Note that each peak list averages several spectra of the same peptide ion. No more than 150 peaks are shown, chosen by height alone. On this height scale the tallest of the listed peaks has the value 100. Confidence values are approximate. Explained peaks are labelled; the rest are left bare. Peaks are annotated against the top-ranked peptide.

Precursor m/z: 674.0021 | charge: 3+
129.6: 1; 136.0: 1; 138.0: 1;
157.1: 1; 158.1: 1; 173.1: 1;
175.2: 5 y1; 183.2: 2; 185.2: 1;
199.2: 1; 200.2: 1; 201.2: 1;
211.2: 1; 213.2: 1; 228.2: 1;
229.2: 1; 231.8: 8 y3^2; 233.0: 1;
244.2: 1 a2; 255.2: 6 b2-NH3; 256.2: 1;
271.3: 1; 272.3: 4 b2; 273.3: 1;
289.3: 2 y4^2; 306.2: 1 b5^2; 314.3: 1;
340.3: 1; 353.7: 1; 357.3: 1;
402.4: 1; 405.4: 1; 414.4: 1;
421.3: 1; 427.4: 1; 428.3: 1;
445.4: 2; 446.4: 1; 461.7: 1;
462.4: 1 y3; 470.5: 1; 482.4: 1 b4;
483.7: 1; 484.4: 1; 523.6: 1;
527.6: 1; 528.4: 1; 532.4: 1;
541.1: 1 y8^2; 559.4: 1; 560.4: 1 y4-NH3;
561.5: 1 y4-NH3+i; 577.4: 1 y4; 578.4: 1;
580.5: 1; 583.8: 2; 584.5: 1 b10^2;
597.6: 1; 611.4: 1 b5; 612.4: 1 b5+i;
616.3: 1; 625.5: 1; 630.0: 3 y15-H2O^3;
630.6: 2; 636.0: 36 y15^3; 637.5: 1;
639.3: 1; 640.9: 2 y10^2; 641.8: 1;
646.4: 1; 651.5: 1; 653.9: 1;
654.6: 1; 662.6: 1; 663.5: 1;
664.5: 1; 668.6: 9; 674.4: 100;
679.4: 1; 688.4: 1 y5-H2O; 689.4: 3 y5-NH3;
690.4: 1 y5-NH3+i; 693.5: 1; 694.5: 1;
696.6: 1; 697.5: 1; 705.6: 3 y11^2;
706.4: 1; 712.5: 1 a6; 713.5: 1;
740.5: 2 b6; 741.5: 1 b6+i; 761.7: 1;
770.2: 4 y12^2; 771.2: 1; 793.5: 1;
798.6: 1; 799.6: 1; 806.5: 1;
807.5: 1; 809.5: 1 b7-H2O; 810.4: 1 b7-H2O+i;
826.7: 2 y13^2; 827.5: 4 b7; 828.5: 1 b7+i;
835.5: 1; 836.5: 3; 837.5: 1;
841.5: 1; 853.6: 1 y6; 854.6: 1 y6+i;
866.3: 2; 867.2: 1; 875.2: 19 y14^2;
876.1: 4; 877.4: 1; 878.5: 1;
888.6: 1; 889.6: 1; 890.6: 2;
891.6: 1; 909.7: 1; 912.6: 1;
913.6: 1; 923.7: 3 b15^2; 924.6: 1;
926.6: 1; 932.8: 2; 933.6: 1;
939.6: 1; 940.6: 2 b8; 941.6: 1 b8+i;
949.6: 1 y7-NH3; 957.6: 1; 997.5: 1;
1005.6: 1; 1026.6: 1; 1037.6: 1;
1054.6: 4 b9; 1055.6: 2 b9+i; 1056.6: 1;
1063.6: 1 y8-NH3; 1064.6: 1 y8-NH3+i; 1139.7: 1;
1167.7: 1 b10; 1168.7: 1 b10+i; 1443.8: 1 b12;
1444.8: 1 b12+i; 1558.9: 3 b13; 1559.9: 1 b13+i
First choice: DRPIEESLNLFEDMRR
Match probability: 0.99
Modifications: none | Formula: C85H138N26O29S | Theoretical neutral mass: 2018.9844 Da | Explained intensity: 43% | Backbone bonds with an ion: 13 of 15 | Residues whose order the peaks leave open: F11-E12, M14-R15

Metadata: Sample origin: Zea mays. Fragmentation: HCD. Fragment masses are of low resolution, good to about 0.5 m/z.